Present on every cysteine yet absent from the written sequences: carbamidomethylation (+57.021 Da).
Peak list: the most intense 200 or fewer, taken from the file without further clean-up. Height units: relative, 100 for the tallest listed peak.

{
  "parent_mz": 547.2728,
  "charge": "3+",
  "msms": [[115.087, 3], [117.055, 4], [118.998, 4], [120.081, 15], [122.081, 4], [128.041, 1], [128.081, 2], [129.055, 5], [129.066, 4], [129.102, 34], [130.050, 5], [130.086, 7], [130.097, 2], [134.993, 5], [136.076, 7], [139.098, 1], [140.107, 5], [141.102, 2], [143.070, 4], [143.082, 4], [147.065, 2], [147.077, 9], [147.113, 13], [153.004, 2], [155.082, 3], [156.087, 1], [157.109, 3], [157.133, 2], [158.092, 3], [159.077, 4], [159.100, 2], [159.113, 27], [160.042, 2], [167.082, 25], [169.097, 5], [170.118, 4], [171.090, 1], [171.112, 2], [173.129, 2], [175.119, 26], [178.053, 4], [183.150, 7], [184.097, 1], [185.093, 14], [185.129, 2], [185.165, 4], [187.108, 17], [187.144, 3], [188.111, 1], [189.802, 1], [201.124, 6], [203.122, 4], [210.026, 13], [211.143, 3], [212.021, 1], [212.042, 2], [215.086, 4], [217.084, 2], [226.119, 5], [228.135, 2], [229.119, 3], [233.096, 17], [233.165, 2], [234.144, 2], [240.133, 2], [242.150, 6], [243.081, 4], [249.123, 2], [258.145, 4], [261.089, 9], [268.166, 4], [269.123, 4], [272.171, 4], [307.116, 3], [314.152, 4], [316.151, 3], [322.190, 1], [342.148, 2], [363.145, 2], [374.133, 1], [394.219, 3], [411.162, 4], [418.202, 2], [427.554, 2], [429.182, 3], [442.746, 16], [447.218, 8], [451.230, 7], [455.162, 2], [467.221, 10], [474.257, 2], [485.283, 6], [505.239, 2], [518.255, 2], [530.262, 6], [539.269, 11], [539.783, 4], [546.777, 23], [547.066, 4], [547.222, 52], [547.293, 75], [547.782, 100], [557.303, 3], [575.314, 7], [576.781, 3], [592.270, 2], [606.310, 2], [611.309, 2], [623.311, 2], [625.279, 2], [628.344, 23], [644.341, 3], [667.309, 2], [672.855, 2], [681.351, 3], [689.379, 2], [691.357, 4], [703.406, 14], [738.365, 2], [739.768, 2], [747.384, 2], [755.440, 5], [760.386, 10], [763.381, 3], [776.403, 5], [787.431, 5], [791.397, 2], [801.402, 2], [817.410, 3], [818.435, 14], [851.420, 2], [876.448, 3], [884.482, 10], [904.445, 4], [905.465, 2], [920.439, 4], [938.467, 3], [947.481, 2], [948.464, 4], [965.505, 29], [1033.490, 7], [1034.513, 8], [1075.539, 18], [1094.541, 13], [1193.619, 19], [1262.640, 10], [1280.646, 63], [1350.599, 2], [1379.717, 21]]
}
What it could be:
1. EMVSVEFDKKGNEK	99%
Theoretical neutral mass: 1638.7923 Da | Share of listed intensity explained: 29% | Backbone bonds with an ion: 10 of 13 | Protein: Acyl-CoA desaturase 1 (OLE1, P21147) | Protein positions: 60-73 | Species: Saccharomyces cerevisiae | Neutral mass: 1638.797 Da | Stretches of unproven order: E1-M2, G11-E13
Peak assignments: immonium F = 120.081; y1-H2O = 129.102; y1-NH3 = 130.086; y1 = 147.113; a2 = 233.096; b2-H2O = 243.081; y2-H2O = 258.145; b2 = 261.089; internal-SVE = 316.151; b3-H2O = 342.148; y11+++ = 427.554; b4-H2O = 429.182; y4 = 447.218; y8-H2O++ = 474.257; y9-NH3++ = 539.269; y5-H2O = 557.303; y5 = 575.314; y12-H2O++ = 681.351; y6 = 703.406; y7-NH3 = 801.402; y7 = 818.435; y8 = 965.505; y9 = 1094.541; y10 = 1193.619; y11-H2O = 1262.640; y11 = 1280.646; y12 = 1379.717

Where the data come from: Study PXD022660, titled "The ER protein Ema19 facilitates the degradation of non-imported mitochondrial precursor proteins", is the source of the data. Species in the dataset: Chlamydomonas reinhardtii and Saccharomyces cerevisiae. Recorded for this sample: material: cell lysate; medium: full medium with 2% glucose; extract: GFP-Trap co-immunoprecipitation, on-bead tryptic digest. Cleavage enzyme: trypsin. Instrument = Q Exactive HF. Charge deconvolution was applied to those fragments whose charge was readable.